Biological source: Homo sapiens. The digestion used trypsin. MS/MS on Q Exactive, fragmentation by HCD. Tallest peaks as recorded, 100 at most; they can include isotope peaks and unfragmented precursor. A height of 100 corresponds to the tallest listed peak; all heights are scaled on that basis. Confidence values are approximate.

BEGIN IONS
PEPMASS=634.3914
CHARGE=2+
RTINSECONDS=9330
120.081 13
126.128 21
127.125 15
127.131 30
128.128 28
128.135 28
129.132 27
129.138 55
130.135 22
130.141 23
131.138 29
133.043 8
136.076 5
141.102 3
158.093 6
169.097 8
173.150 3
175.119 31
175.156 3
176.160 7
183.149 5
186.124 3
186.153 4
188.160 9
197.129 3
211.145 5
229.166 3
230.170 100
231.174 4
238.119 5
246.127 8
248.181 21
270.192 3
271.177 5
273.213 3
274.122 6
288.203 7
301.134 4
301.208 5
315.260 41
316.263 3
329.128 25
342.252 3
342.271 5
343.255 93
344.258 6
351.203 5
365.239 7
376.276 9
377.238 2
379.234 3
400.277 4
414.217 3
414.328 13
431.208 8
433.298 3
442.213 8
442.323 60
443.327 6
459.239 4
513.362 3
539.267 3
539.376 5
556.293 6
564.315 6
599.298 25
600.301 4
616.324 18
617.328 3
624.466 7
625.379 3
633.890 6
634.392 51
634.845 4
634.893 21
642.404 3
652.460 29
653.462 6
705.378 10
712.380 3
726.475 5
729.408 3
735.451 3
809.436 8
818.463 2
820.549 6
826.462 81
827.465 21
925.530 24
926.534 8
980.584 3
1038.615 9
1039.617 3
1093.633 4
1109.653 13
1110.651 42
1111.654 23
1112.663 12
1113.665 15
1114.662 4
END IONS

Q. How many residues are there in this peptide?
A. 9 residues in total.

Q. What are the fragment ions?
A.
175.119	y1+
288.203	y2+
616.324	y5+
729.408	y6+
826.462	y7+
925.530	y8+
343.255	b1+
442.323	b2+
539.376	b3+
652.460	b4+
820.549	b6+
980.584	b7+
158.093	y1-NH3+
270.192	y2-H2O+
271.177	y2-NH3+
431.208	y3-NH3+
599.298	y5-NH3+
712.380	y6-NH3+
809.436	y7-NH3+
315.260	a1+
414.328	a2+
624.466	a4+
634.392	p++
141.102	internal-PA-CO
169.097	internal-PA
183.149	internal-PL-CO
197.129	internal-VP
211.145	internal-PL
246.127	internal-C(cam)L-CO
274.122	internal-C(cam)L
329.128	internal-PAC(cam)
379.234	internal-PLPA
442.213	internal-LPAC(cam)
539.267	internal-PLPAC(cam)
133.043	immonium C(cam)
230.170	intact tag
126.128	reporter ion
127.125	reporter ion
127.131	reporter ion
128.128	reporter ion
128.135	reporter ion
129.132	reporter ion
129.138	reporter ion
130.135	reporter ion
130.141	reporter ion
131.138	reporter ion
231.174	intact tag M+1
316.263	a1+ M+1
344.258	b1+ M+1
443.327	b2+ M+1
600.301	y5-NH3+ M+1
617.328	y5+ M+1
634.893	p++ M+1
653.462	b4+ M+1
827.465	y7+ M+1
926.534	y8+ M+1

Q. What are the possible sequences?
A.
1. (tmt)-LVPLPAC(cam)LR (0.99)

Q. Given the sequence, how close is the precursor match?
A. By calculation the m/z is 634.3915, which means an error of -0.2 ppm.